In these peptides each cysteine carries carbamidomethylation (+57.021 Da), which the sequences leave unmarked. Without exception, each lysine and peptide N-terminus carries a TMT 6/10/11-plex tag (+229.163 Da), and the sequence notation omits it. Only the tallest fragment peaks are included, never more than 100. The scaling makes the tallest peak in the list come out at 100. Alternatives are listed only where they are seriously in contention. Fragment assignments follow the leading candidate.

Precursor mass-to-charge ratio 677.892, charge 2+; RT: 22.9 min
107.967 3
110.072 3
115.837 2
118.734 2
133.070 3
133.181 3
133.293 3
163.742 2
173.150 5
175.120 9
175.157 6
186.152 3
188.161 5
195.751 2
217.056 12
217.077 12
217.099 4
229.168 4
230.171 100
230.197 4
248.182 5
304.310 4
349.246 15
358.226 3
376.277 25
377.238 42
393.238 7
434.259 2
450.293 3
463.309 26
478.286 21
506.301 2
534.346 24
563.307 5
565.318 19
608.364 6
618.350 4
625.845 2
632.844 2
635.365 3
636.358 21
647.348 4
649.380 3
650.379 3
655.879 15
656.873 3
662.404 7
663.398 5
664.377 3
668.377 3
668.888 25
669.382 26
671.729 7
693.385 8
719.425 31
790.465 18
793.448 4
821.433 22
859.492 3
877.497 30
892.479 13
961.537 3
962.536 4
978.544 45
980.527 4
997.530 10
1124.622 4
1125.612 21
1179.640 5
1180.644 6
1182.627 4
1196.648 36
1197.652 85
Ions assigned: y1 = 376.28; y2 = 463.31; y3 = 534.35; y4 = 662.40; y5 = 719.43; y6 = 790.47; y7 = 877.50; y8 = 978.54; b1 = 377.24; b2 = 478.29; b3 = 565.32; b4 = 636.36; b5 = 693.39; b6 = 821.43; b7 = 892.48; y7-H2O = 859.49; b4-H2O = 618.35; a1 = 349.25; a2 = 450.29; a4 = 608.36; a6 = 793.45; p-H2O²⁺ = 668.89; p-NH3²⁺ = 669.38; intact tag = 230.17
Candidates, best first:
1. FTSAGQASK (99%)
Monoisotopic mass: 1353.7658 Da
Explained intensity: 61%
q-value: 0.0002
Precursor neutral mass: 1353.769 Da

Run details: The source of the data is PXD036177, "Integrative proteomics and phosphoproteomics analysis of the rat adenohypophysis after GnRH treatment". The sample under study is from Rattus norvegicus. The sample: material: adenohypophysis; multiplexed conditions: negative control and GnRH (gonadorelin) treated. Cleaved with trypsin. Instrument = Q Exactive HF; fragmentation = HCD.